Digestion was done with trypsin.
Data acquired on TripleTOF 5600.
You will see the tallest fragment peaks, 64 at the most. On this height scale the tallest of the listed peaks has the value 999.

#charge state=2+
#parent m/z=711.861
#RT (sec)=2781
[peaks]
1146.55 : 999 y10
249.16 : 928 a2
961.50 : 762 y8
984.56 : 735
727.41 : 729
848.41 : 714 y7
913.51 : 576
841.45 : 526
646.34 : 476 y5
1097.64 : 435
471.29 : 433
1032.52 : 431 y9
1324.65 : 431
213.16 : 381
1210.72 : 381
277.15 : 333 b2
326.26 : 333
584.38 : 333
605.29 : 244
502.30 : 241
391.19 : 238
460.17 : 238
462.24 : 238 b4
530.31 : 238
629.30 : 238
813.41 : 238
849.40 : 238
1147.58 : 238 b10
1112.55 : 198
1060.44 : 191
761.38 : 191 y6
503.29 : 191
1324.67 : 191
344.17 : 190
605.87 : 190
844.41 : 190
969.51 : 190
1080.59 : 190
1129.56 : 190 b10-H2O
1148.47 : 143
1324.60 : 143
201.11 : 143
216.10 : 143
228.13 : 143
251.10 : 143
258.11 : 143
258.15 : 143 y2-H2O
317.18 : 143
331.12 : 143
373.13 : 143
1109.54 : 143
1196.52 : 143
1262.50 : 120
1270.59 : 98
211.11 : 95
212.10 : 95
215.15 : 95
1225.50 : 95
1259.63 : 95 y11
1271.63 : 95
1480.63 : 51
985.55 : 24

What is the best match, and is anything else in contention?
YLNALSDQEIEK, near certain

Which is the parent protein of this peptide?
procollagen-proline 4-dioxygenase (LOC110533369, A0A8C7UF64), residues 344 to 355; number of other genes with the same peptide: 1.

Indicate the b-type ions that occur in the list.
b2, b4 and b10.

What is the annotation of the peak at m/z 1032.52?
m/z: 1032.52 | Ion: y9 | Description: the last 9 residues (ALSDQEIEK), charge 1+